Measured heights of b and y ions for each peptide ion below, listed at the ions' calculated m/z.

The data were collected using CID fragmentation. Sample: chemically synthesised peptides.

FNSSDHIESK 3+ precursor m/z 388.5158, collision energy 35
117.58 1 y2(2+)
147.11 1 y1
182.10 1 y3(2+)
234.14 13 y2
238.64 1 y4(2+)
262.12 16 b2
307.17 5 y5(2+)
344.64 1 b6(2+)
349.15 1 b3
363.19 6 y3
364.68 4 y6(2+)
401.18 1 b7(2+)
408.20 7 y7(2+)
436.18 1 b4
451.71 100 y8(2+)
465.70 3 b8(2+)
476.27 3 y4
508.74 28 y9(2+)
509.22 22 b9(2+)
551.21 1 b5
613.33 1 y5
688.27 1 b6
728.36 1 y6
801.35 1 b7
815.39 1 y7
902.42 1 y8
930.40 1 b8

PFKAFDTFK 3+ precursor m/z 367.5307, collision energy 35
147.11 10 y1
187.12 1 b3(2+)
198.12 1 y3(2+)
222.63 1 b4(2+)
245.13 5 b2
255.63 1 y4(2+)
294.18 5 y2
296.17 10 b5(2+)
329.17 4 y5(2+)
353.68 23 b6(2+)
373.22 3 b3
395.23 35 y3
404.21 7 b7(2+)
428.73 12 y7(2+)
444.26 4 b4
477.74 12 b8(2+)
502.27 100 y8(2+)
510.26 21 y4
591.33 3 b5
657.32 7 y5
706.36 4 b6
728.36 24 y6
807.40 4 b7
856.46 1 y7
954.47 1 b8

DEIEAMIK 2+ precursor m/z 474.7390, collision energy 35
147.11 3 y1
245.08 53 b2
260.20 5 y2
296.16 1 y5(2+)
352.70 3 y6(2+)
358.16 14 b3
391.24 4 y3
417.23 1 y7(2+)
462.27 11 y4
487.20 3 b4
558.24 2 b5
591.32 52 y5
689.28 4 b6
704.40 100 y6
802.37 8 b7
833.44 1 y7

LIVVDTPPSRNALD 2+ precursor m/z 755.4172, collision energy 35
227.18 4 b2
247.13 4 y2
318.17 1 y3
326.24 10 b3
425.31 7 b4
432.21 1 y4
435.23 2 y8(2+)
485.75 1 y9(2+)
539.82 1 b10(2+)
540.34 11 b5
543.26 2 y10(2+)
588.31 6 y5
592.80 4 y11(2+)
596.84 9 b11(2+)
632.36 94 b12(2+)
641.39 41 b6
642.33 25 y12(2+)
675.34 12 y6
688.90 53 b13(2+)
698.88 2 y13(2+)
738.44 4 b7
772.39 7 y7
835.49 1 b8
869.45 100 y8
922.52 3 b9
970.50 30 y9
1078.63 7 b10
1085.52 27 y10
1184.59 15 y11
1192.67 3 b11
1263.71 21 b12
1283.66 7 y12
1376.79 1 b13
1396.74 1 y13

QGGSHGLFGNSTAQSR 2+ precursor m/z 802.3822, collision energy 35
243.11 1 b3
262.15 3 y2
330.14 1 b4
390.21 5 y3
421.20 1 b9(2+)
461.25 7 y4
467.20 6 b5
478.22 1 b10(2+)
484.23 1 y9(2+)
524.22 2 b6
562.29 7 y5
569.29 1 y11(2+)
572.26 1 b12(2+)
607.78 3 b13(2+)
637.31 25 b7
637.82 25 y12(2+)
649.33 13 y6
671.81 2 b14(2+)
681.33 5 y13(2+)
709.84 8 y14(2+)
715.33 2 b15(2+)
738.35 13 y15(2+)
763.37 9 y7
784.37 100 b8
820.39 43 y8
841.40 2 b9
955.44 3 b10
967.46 51 y9
1042.47 2 b11
1080.54 12 y10
1137.56 47 y11
1143.52 1 b12
1214.55 3 b13
1274.62 3 y12
1342.61 3 b14
1361.66 1 y13
1418.68 1 y14
1429.65 1 b15
1475.70 1 y15

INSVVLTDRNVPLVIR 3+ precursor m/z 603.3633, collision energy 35
175.12 1 y1
194.14 1 y3(2+)
228.13 14 b2
288.20 1 y2
299.21 17 y5(2+)
315.17 4 b3
348.74 1 y6(2+)
387.27 4 y3
405.76 1 y7(2+)
414.23 3 b4
483.81 7 y8(2+)
499.79 2 b9(2+)
500.36 5 y4
513.30 4 b5
541.33 11 y9(2+)
556.81 11 b10(2+)
591.85 54 y10(2+)
597.41 59 y5
626.39 2 b6
648.39 49 y11(2+)
654.87 1 b12(2+)
696.48 2 y6
697.93 99 y12(2+)
711.41 1 b13(2+)
727.43 1 b7
747.46 41 y13(2+)
760.94 1 b14(2+)
790.98 100 y14(2+)
810.52 3 y7
817.49 1 b15(2+)
842.46 1 b8
848.00 37 y15(2+)
966.62 2 y8
998.56 1 b9
1081.65 1 y9
1112.61 2 b10
1211.67 5 b11
1308.73 1 b12

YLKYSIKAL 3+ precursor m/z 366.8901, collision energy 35
132.10 2 y1
166.12 1 y3(2+)
203.13 2 b3(2+)
203.14 2 y2
222.66 1 y4(2+)
266.18 3 y5(2+)
277.15 7 b2
284.66 1 b4(2+)
328.18 4 b5(2+)
331.23 17 y3
347.71 2 y6(2+)
384.72 1 b6(2+)
405.25 2 b3
411.76 61 y7(2+)
444.32 13 y4
448.77 1 b7(2+)
468.30 100 y8(2+)
484.28 6 b8(2+)
531.35 8 y5
568.31 2 b4
655.34 2 b5
694.41 8 y6
768.43 1 b6
822.51 1 y7
896.52 1 b7
935.59 1 y8

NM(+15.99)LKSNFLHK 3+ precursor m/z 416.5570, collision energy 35
147.11 4 y1
199.13 5 y3(2+)
252.14 1 b4(2+)
262.09 18 b2
272.67 3 y4(2+)
284.17 2 y2
295.65 1 b5(2+)
329.69 3 y5(2+)
352.67 3 b6(2+)
373.20 14 y6(2+)
375.17 7 b3
397.26 17 y3
426.21 2 b7(2+)
437.25 7 y7(2+)
482.75 2 b8(2+)
493.79 48 y8(2+)
503.26 3 b4
544.32 5 y4
551.28 17 b9(2+)
567.31 22 y9(2+)
590.30 100 b5
658.37 1 y5
704.34 2 b6
745.40 3 y6
851.41 1 b7
873.49 1 y7
964.49 1 b8

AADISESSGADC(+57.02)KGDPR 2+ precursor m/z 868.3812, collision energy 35
258.11 1 b3
272.17 29 y2
371.19 1 b4
387.20 1 y3
444.22 1 y4
458.22 1 b5
488.22 1 y9(2+)
572.32 1 y5
575.25 1 y11(2+)
587.27 1 b6
639.77 1 y12(2+)
674.30 1 b7
675.29 1 b14(2+)
683.29 1 y13(2+)
732.35 7 y6
739.83 4 y14(2+)
761.33 4 b8
781.33 1 b16(2+)
797.34 3 y15(2+)
818.35 1 b9
847.37 2 y7
889.39 1 b10
918.41 1 y8
975.43 5 y9
1004.42 4 b11
1062.46 2 y10
1149.50 2 y11
1164.45 1 b12
1278.54 1 y12
1292.54 1 b13
1349.56 1 b14
1365.57 1 y13
1464.59 100 b15
1478.65 1 y14
1561.64 1 b16
1593.68 1 y15

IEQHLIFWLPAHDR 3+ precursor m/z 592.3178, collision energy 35
175.12 11 y1
214.11 4 y3(2+)
243.13 5 b2
249.62 1 y4(2+)
254.63 3 b4(2+)
290.15 7 y2
298.15 100 y5(2+)
311.17 1 b5(2+)
354.69 19 y6(2+)
371.19 4 b3
427.20 29 y3
441.25 4 b7(2+)
498.24 31 y4
508.25 11 b4
521.27 20 y8(2+)
534.29 71 b8(2+)
577.81 32 y9(2+)
595.29 3 y5
621.34 10 b5
634.35 9 y10(2+)
639.36 6 b10(2+)
702.88 27 y11(2+)
708.38 14 y6
734.42 16 b6
743.40 5 b12(2+)
766.91 20 y12(2+)
831.43 11 y13(2+)
881.49 19 b7
894.46 8 y7
1041.53 4 y8
1067.57 69 b8
1154.61 1 y9
1180.65 50 b9
1267.69 1 y10
1348.74 1 b11

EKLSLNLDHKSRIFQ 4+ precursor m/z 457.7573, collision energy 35
147.08 16 y1
186.12 3 b3(2+)
258.14 5 b2
260.16 5 y6(3+)
282.17 2 y4(2+)
286.18 3 b5(2+)
294.14 7 y2
305.84 23 y7(3+)
325.68 9 y5(2+)
343.20 6 b6(2+)
344.19 15 y8(3+)
350.86 3 b9(3+)
371.23 8 b3
381.88 32 y9(3+)
389.73 11 y6(2+)
393.56 10 b10(3+)
399.74 13 b7(2+)
419.89 86 y10(3+)
422.57 31 b11(3+)
457.25 1 b8(2+)
457.59 1 y11(3+)
458.26 5 b4
458.26 5 y7(2+)
474.60 2 b12(3+)
486.60 7 y12(3+)
512.29 9 b13(3+)
515.78 69 y8(2+)
524.29 26 y13(3+)
561.32 94 b14(3+)
563.33 32 y4
566.99 12 y14(3+)
571.34 13 b5
572.32 93 y9(2+)
589.83 3 b10(2+)
629.34 100 y10(2+)
633.35 5 b11(2+)
650.36 26 y5
685.39 7 b6
685.88 7 y11(2+)
711.40 4 b12(2+)
729.40 4 y12(2+)
778.46 6 y6
798.47 1 b7
841.47 1 b14(2+)
913.50 1 b8
915.52 1 y7
1030.54 1 y8
1143.63 1 y9

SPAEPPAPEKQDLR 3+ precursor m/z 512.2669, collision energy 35
144.61 1 y2(2+)
175.12 1 y1
185.09 4 b2
202.12 1 y3(2+)
256.13 6 b3
266.15 1 y4(2+)
288.20 35 y2
330.20 1 y5(2+)
385.17 19 b4
403.23 1 y3
443.24 3 y7(2+)
478.76 1 y8(2+)
482.22 1 b5
527.29 2 y9(2+)
531.29 1 y4
566.79 1 b11(2+)
575.81 100 y10(2+)
579.28 1 b6
624.30 38 b12(2+)
640.34 10 y11(2+)
650.31 3 b7
659.38 1 y5
675.85 41 y12(2+)
680.84 1 b13(2+)
724.38 1 y13(2+)
747.37 1 b8
788.43 1 y6
876.41 1 b9
885.48 1 y7
956.52 1 y8
1004.50 1 b10
1053.57 1 y9
1150.62 1 y10